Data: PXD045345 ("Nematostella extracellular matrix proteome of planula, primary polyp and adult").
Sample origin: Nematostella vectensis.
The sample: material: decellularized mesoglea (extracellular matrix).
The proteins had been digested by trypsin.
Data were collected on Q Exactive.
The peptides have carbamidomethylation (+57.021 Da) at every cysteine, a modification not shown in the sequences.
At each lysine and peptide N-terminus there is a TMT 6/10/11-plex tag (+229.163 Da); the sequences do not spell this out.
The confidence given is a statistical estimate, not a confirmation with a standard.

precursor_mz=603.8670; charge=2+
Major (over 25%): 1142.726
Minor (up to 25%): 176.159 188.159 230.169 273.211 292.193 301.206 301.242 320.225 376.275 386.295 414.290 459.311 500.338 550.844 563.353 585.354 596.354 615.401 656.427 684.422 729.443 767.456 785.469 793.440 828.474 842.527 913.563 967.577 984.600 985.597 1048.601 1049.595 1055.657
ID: AINGVM[Oxidation]K
Probability: 90%
Other contenders: none in contention
PTMs: oxidation on M6
Calculated mass: 1205.7208 Da
Organism: Nematostella vectensis
Neutral mass: 1205.719 Da
Ions assigned:
| m/z | ion |
|---|---|
| 376.275 | y1 |
| 793.440 | y5 |
| 301.206 | b1 |
| 414.290 | b2 |
| 585.354 | b4 |
| 684.422 | b5 |
| 459.311 | y2-CH4SO |
| 615.401 | y4-CH4SO |
| 729.443 | y5-CH4SO |
| 842.527 | y6-CH4SO |
| 767.456 | b6-CH4SO |
| 273.211 | a1 |
| 386.295 | a2 |
| 500.338 | a3 |
| 656.427 | a5 |
| 230.169 | tag ion |